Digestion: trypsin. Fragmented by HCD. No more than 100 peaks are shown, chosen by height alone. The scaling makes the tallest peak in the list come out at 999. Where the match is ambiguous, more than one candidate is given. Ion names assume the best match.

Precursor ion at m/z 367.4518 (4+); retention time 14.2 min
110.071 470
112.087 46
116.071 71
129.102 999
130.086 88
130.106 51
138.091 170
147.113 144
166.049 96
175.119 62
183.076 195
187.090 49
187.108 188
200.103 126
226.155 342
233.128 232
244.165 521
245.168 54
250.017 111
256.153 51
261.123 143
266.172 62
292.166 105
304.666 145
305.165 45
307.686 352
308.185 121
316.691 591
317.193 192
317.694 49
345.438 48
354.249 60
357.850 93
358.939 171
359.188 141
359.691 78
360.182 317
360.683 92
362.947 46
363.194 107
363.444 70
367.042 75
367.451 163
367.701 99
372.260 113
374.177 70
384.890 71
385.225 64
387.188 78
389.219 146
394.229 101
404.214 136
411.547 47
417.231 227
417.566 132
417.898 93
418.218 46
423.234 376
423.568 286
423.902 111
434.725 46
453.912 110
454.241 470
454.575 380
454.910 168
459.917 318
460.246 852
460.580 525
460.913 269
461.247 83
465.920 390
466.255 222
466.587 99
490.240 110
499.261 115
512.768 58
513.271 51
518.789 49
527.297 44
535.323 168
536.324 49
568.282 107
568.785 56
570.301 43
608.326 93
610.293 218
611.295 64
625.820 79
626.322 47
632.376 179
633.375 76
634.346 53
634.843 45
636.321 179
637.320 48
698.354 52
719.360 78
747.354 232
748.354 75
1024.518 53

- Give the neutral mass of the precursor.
  1465.778 Da [(m/z − 1.00728) × 4].

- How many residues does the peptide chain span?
  Length: 12 residues.

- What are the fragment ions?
  y1+ +K 147.113; y2+ +P 244.165; y3+ +K 372.260; y4+ +Y 535.323; y5+ +P 632.376; y5++ 316.691; y8++ +QRH 527.297; y9+++ +V 384.890; y10++ +D 634.346; y10+++ 423.234; y11+++ +Q 465.920; b2+ +AQ 200.103; b6+ 698.354; y1-H2O+ 129.102; y1-NH3+ 130.086; y2-H2O+ 226.155; y3-H2O+ 354.249; y8-NH3++ 518.789; b2-NH3+ 183.076; p-H2O++++ 362.947; p-NH3++++ 363.194; p++++ 367.451; int PYK 389.219; int DVQR 499.261; Imm-H 110.071; Imm-R-NH3 112.087; y1-H2O+ isotope 130.106; y2+ isotope 245.168; y5++ isotope 317.193; y5++ 2nd isotope 317.694; p-NH3++++ isotope 363.444; p++++ isotope 367.701; y9+++ isotope 385.225; y10+++ isotope 423.568; y10+++ 2nd isotope 423.902; y11+++ isotope 466.255; y11+++ 2nd isotope 466.587; y4+ isotope 536.324; y5+ isotope 633.375; y10++ isotope 634.843

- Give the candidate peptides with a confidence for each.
  AQDVQRHPYKPK
Match probability: 99%
Runners-up: -